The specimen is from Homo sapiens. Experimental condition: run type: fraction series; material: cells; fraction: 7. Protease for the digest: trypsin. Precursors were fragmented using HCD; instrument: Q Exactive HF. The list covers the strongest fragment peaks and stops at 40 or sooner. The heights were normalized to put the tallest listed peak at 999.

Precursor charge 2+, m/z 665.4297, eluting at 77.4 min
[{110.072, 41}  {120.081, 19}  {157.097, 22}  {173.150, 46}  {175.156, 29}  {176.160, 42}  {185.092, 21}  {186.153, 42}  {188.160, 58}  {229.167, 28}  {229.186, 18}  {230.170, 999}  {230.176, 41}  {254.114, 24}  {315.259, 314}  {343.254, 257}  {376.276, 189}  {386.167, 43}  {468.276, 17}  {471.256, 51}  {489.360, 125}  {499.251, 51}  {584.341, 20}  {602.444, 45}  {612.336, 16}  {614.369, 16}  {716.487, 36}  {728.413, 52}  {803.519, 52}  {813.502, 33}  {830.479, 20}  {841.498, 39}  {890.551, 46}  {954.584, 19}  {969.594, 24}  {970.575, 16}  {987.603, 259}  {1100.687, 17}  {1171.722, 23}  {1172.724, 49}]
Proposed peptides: {"[TMT6plex]-LPSSNLLK[TMT6plex]": 0.99}
Error: +1.1 ppm | Bonds covered: 7 of 7 | Protein match: Starch-binding domain-containing protein 1 (STBD1, O95210) | Species: Homo sapiens | Order taken from the database: none
Annotation:
376.28 → y1
489.36 → y2
602.44 → y3
716.49 → y4
803.52 → y5
890.55 → y6
987.60 → y7
343.25 → b1
614.37 → b4
728.41 → b5
841.50 → b6
954.58 → b7
969.59 → y7-H2O
970.58 → y7-NH3
315.26 → a1
813.50 → a6
157.10 → int(PS-CO)
185.09 → int(PS)
386.17 → int(PSSN)
499.25 → int(PSSNL)
612.34 → int(PSSNLL)
230.17 → intact tag